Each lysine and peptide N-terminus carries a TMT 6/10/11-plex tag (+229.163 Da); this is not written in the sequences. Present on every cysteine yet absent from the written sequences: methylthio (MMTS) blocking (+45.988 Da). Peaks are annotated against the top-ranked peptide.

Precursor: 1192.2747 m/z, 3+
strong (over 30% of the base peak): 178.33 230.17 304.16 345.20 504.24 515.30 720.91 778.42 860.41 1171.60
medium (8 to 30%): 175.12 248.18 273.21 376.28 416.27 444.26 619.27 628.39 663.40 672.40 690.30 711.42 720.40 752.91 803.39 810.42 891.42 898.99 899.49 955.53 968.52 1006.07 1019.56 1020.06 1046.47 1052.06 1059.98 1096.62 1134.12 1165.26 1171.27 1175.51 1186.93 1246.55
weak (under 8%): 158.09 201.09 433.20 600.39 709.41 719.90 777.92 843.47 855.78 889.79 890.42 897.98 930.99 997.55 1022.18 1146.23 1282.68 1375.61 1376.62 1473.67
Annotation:
ion	m/z
y1+	175.12
y2+	304.16
y3+	433.20
y4+	504.24
y5+	619.27
y6+	690.30
y7+	803.39
y8+	860.41
y10+	1046.47
y11+	1175.51
y12+	1246.55
y14+	1473.67
y1-NH3+	158.09
tag ion	230.17
Peptide candidates:
  MVALMQEKN[Deamidated]DLQLQVQAEADGLADAEER (50%)
  MVALMQ[Deamidated]EKNDLQLQVQAEADGLADAEER (30%)
  something unlisted (20%)
Precursor neutral mass: 3573.802 Da

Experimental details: The origin of the sample is Mus musculus. Tissue proteins extracted, trypsin digested, TMT 10-plex labeled and pooled; acetyl-lysine immunoaffinity enrichment, then TiO2 phosphopeptide enrichment of flow-through; 2D nanoLC-MS/MS on Dionex UltiMate 3000 with Orbitrap Fusion Lumos, MS2 quantification. Sample details: strain: C57BL/6J; material: quadriceps muscle; extract: TiO2 phosphopeptide enrichment (acetyl-lysine flow-through); sex: male; mixed groups: young, aged, aged + Corylin, pooled reference. Enzymatic digestion was performed using trypsin. The instrument was Orbitrap Fusion Lumos.